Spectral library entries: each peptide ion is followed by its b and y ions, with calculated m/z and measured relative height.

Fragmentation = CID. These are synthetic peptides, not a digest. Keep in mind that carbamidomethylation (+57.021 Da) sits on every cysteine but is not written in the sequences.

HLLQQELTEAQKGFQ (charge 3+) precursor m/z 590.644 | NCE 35
294.145|2 = y2+,
310.679|1 = b5++,
339.682|1 = y6++,
351.166|3 = y3+,
375.201|3 = b6++,
431.743|6 = b7++,
454.727|6 = y8++,
479.261|5 = y4+,
482.267|17 = b8++,
492.293|2 = b4+,
511.269|3 = y9++,
546.788|5 = b9++,
575.791|6 = y10++,
582.306|18 = b10++,
607.320|10 = y5+,
620.352|2 = b5+,
646.336|5 = b11++,
678.357|14 = y6+,
710.383|10 = b12++,
738.894|15 = b13++,
749.394|8 = b6+,
760.391|2 = y13++,
807.400|8 = y7+,
812.428|100 = b14++,
816.933|13 = y14++,
862.478|6 = b7+,
908.447|5 = y8+,
963.526|2 = b8+,
1092.568|2 = b9+,
1291.664|1 = b11+

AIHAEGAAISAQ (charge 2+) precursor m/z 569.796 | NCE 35
218.114|10 = y2+,
305.146|30 = y3+,
322.187|2 = b3+,
393.224|2 = b4+,
418.230|14 = y4+,
461.243|5 = b10++,
477.736|1 = y10++,
489.267|10 = y5+,
496.762|47 = b11++,
522.267|7 = b5+,
534.278|2 = y11++,
560.304|11 = y6+,
617.325|3 = y7+,
650.326|13 = b7+,
721.363|26 = b8+,
746.368|1 = y8+,
817.405|4 = y9+,
834.447|100 = b9+,
921.479|27 = b10+,
992.516|30 = b11+

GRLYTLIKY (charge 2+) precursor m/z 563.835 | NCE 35
182.081|2 = y1+,
310.176|16 = y2+,
400.731|1 = y6++,
423.260|3 = y3+,
473.298|1 = b8++,
490.277|2 = b4+,
536.344|2 = y4+,
591.325|3 = b5+,
704.409|22 = b6+,
817.493|100 = b7+,
945.588|8 = b8+

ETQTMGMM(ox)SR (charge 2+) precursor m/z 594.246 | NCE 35
175.119|7 = y1+,
231.098|7 = b2+,
262.151|48 = y2+,
359.156|10 = b3+,
409.186|52 = y3+,
415.172|7 = y7++,
460.204|14 = b4+,
479.201|69 = y8++,
529.725|10 = y9++,
540.227|41 = y4+,
597.248|7 = y5+,
648.266|7 = b6+,
728.289|97 = y6+,
779.306|10 = b7+,
829.336|100 = y7+,
926.342|7 = b8+,
957.395|14 = y8+,
1013.374|3 = b9+

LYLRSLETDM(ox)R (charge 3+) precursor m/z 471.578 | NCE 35
269.618|2 = y4++,
277.155|11 = b2+,
322.154|5 = y2+,
373.732|3 = b6++,
437.181|3 = y3+,
438.253|6 = b7++,
512.248|5 = y8++,
538.229|9 = y4+,
546.340|5 = b4+,
568.790|100 = y9++,
633.372|1 = b5+,
650.322|20 = y10++,
667.272|6 = y5+,
746.456|2 = b6+,
875.499|2 = b7+

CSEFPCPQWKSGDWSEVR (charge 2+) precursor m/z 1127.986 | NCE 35
377.113|9 = b3+,
403.230|2 = y3+,
490.262|5 = y4+,
524.181|9 = b4+,
621.234|2 = b5+,
625.302|3 = y10++,
676.341|100 = y5+,
689.331|1 = y11++,
737.857|27 = y12++,
781.264|6 = b6+,
791.368|8 = y6+,
817.873|3 = y13++,
848.390|21 = y7+,
866.399|78 = y14++,
883.359|2 = b14++,
926.875|2 = b15++,
935.422|53 = y8+,
939.933|48 = y15++,
991.396|4 = b16++,
1004.455|8 = y16++,
1006.376|8 = b8+,
1040.930|3 = b17++,
1047.971|9 = y17++,
1063.517|33 = y9+,
1192.455|7 = b9+,
1249.596|21 = y10+,
1320.550|2 = b10+,
1474.707|38 = y12+,
1579.630|18 = b13+,
1634.738|3 = y13+,
1731.791|15 = y14+

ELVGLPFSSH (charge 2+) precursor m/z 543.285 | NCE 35
243.134|8 = b2+,
330.141|2 = y3+,
342.202|4 = b3+,
399.224|1 = b4+,
422.222|9 = y8++,
477.209|1 = y4+,
512.308|17 = b5+,
574.262|100 = y5+,
687.346|4 = y6+,
744.367|23 = y7+,
843.436|12 = y8+

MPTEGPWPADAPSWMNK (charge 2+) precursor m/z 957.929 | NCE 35
330.148|3 = b3+,
392.196|9 = y3+,
459.191|8 = b4+,
516.212|7 = b5+,
558.761|2 = y10++,
578.276|5 = y4+,
613.265|1 = b6+,
651.800|1 = y11++,
665.308|8 = y5+,
700.327|9 = y12++,
728.838|5 = y13++,
762.360|54 = y6+,
793.359|6 = y14++,
799.344|25 = b7+,
833.397|78 = y7+,
843.883|13 = y15++,
892.409|33 = y16++,
896.397|3 = b8+,
948.424|22 = y8+,
967.434|2 = b9+,
1019.461|5 = y9+,
1082.461|50 = b10+,
1116.514|100 = y10+,
1153.498|23 = b11+,
1250.551|2 = b12+,
1302.594|4 = y11+,
1337.583|5 = b13+,
1399.646|27 = y12+,
1456.668|35 = y13+,
1523.662|10 = b14+,
1585.710|4 = y14+,
1654.703|6 = b15+,
1686.758|6 = y15+,
1768.746|3 = b16+

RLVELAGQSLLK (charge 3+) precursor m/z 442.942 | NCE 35
130.602|2 = y2++,
147.113|7 = y1+,
185.134|2 = b3++,
260.197|10 = y2+,
294.689|6 = y5++,
306.197|19 = b5++,
323.200|16 = y6++,
341.716|99 = b6++,
358.719|51 = y7++,
369.261|3 = b3+,
370.227|13 = b7++,
373.281|2 = y3+,
415.261|20 = y8++,
434.256|28 = b8++,
460.313|10 = y4+,
477.772|4 = b9++,
479.782|1 = y9++,
498.303|38 = b4+,
534.314|15 = b10++,
588.372|11 = y5+,
590.856|26 = b11++,
611.388|71 = b5+,
645.393|100 = y6+,
682.425|11 = b6+,
716.430|22 = y7+,
739.446|2 = b7+,
829.514|1 = y8+

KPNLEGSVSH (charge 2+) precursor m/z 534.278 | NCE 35
156.077|29 = y1+,
226.155|12 = b2+,
243.109|29 = y2+,
340.198|4 = b3+,
342.177|5 = y3+,
413.227|5 = b8++,
421.704|4 = y8++,
429.209|7 = y4+,
453.282|9 = b4+,
456.743|5 = b9++,
470.230|55 = y9++,
486.231|30 = y5+,
582.325|16 = b5+,
615.273|21 = y6+,
639.346|9 = b6+,
726.378|11 = b7+,
728.357|20 = y7+,
825.446|66 = b8+,
842.400|29 = y8+,
912.479|100 = b9+,
939.453|52 = y9+

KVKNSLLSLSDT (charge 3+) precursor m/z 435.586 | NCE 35
228.171|11 = b2+,
322.124|28 = y3+,
335.716|28 = b6++,
356.266|11 = b3+,
392.258|28 = b7++,
470.309|6 = b4+,
492.316|33 = b9++,
535.832|39 = b10++,
593.346|100 = b11++,
670.425|11 = b6+

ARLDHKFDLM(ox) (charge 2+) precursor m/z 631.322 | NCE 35
228.146|2 = b2+,
279.137|16 = y2+,
341.230|1 = b3+,
361.209|4 = b6++,
394.164|4 = y3+,
434.743|6 = b7++,
456.257|62 = b4+,
461.210|2 = y7++,
492.257|18 = b8++,
517.752|3 = y8++,
541.233|15 = y4+,
548.799|100 = b9++,
593.315|18 = b5+,
595.803|4 = y9++,
669.328|9 = y5+,
721.410|28 = b6+,
806.387|36 = y6+,
868.479|9 = b7+,
921.413|1 = y7+,
983.506|21 = b8+,
1034.498|2 = y8+,
1096.590|7 = b9+